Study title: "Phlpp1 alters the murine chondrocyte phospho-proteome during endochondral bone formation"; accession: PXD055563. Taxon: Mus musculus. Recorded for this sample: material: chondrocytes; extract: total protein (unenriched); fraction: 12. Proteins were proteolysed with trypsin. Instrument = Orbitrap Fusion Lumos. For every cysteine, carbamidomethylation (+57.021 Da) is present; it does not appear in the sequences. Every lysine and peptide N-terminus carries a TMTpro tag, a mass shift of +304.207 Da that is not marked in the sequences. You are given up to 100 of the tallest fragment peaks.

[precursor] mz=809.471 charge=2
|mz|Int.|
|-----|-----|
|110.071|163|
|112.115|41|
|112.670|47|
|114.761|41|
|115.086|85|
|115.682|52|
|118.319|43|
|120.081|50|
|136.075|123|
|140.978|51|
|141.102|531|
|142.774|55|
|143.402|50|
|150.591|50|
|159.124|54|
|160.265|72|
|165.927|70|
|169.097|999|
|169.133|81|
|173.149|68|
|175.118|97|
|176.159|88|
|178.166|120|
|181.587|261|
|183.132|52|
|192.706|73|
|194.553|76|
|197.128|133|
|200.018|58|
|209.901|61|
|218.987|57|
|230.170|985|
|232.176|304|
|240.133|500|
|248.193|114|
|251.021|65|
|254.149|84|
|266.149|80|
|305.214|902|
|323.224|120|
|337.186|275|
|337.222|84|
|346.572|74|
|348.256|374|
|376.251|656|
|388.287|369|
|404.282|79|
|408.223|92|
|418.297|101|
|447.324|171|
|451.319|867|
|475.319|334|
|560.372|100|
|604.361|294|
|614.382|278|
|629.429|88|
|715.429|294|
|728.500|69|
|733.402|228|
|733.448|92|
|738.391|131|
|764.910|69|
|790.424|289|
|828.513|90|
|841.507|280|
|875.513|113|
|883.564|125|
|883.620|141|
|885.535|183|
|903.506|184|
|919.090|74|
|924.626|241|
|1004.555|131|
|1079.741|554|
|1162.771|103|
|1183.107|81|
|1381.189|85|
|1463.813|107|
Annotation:
451.319 y(1)
614.382 y(2)
715.429 y(3)
828.513 y(4)
885.535 y(5)
376.251 b(1)
475.319 b(2)
604.361 b(3)
733.402 b(4)
790.424 b(5)
903.506 b(6)
1004.555 b(7)
348.256 a(1)
447.324 a(2)
875.513 a(6)
136.075 imm Y
305.214 tag ion
Possible sequences:
#1 AVEEGLTYK	firm, 99%
Modifications: only the fixed ones; Chemical formula: C61[13C]14H122N12[15N]4O22; Cleavages seen: 8 of 8; Source protein: RRP12-like protein (Rrp12, Q6P5B0); Location: 475-483; Protein's organism: Mus musculus